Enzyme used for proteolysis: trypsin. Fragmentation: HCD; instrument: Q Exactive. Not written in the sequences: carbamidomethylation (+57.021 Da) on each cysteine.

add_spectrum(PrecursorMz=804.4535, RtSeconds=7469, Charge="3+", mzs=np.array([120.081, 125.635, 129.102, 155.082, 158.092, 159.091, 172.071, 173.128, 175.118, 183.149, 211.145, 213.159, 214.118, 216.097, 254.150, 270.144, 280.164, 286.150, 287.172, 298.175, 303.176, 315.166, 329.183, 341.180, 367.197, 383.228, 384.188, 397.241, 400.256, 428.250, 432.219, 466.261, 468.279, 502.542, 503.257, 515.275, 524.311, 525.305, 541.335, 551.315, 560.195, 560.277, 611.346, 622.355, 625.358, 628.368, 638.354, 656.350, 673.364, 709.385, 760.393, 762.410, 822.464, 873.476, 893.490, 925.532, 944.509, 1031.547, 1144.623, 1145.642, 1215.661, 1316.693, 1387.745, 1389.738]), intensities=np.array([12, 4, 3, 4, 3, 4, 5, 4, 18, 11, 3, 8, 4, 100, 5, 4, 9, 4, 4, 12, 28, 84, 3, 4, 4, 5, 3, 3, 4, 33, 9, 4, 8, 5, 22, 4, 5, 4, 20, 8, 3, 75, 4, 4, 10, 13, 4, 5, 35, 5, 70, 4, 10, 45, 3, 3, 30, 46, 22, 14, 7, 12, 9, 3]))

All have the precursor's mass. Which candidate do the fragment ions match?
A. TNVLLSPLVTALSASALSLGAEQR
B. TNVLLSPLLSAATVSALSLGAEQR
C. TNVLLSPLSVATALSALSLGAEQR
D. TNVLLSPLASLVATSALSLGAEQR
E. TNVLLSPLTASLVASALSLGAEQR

C
In terms of matched b and y ions, the counts are 15 for A, 15 for B, 19 for C, 15 for D and 15 for E.

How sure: very strong, 99%
Interpreted peaks: {"y1": 175.118, "y2": 303.176, "y3": 432.219, "y4": 503.257, "y5": 560.277, "y6": 673.364, "y7": 760.393, "y8": 873.476, "y9": 944.509, "y10": 1031.547, "y11": 1144.623, "y12": 1215.661, "y14": 1387.745, "b2": 216.097, "b3": 315.166, "b4": 428.250, "b5": 541.335, "b6": 628.368, "b9": 925.532, "y1-17": 158.092, "y2-17": 286.150, "b5-17": 524.311, "b6-17": 611.346, "a3": 287.172, "a4": 400.256, "PL-28 internal": 183.149, "PL internal": 211.145, "VL internal": 213.159, "NV internal": 214.118, "LSP-18 internal": 280.164, "LSP internal": 298.175, "SLGA internal": 329.183, "PLSV internal": 397.241, "PLSVA internal": 468.279}